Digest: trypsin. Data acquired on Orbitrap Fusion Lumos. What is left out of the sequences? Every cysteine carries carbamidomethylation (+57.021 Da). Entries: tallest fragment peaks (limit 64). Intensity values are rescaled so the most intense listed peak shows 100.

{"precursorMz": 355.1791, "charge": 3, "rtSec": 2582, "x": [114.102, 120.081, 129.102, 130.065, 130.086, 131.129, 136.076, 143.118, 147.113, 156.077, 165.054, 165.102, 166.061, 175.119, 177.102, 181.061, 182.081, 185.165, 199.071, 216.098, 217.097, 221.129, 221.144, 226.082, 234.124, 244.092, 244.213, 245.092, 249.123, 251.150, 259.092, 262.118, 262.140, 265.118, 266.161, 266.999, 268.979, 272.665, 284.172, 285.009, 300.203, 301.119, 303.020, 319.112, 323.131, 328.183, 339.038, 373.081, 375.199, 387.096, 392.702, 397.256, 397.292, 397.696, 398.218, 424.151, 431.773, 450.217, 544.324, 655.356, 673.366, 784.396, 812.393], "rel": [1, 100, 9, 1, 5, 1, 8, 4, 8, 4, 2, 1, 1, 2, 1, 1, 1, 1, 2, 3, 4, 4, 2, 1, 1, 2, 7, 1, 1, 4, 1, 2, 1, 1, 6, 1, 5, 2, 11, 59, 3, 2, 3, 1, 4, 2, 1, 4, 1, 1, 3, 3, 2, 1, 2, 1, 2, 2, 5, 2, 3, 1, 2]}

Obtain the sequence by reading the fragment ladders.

For precursor m/z 355.1791 and charge 3+: neutral mass 1062.515 Da.

y series, C-terminal end first, starting from the mass of water plus a proton (19.018):
y1 147.113: +128.095 = K
y2 284.172: +137.059 = H
y3 397.256: +113.084 = L/I
y4 544.324: +147.068 = F
y5 673.366: +129.042 = E
Step from the last y ion to MH+: 390.16 = an unread stretch

Partial sequence: [390.16]EFLHK. Any L could be I.

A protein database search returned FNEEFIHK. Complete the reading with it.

390.16 = FNE (calculated 390.154)
The peptide's calculated mass is 1062.513 Da.

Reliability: 99%
Peak labels: 147.11 = y1, 284.17 = y2, 397.26 = y3, 544.32 = y4, 272.67 = y4 2+, 673.37 = y5, 262.12 = b2, 129.10 = y1-H2O, 130.09 = y1-NH3, 266.16 = y2-H2O, 655.36 = y5-H2O, 328.18 = y5-H2O 2+, 784.40 = y6-H2O, 392.70 = y6-H2O 2+, 450.22 = y7-NH3 2+, 245.09 = b2-NH3, 234.12 = a2, 216.10 = int(NE-CO), 226.08 = int(NE-H2O), 244.09 = int(NE), 251.15 = int(IH), 259.09 = int(EE), 398.22 = int(FIH), 120.08 = imm(F)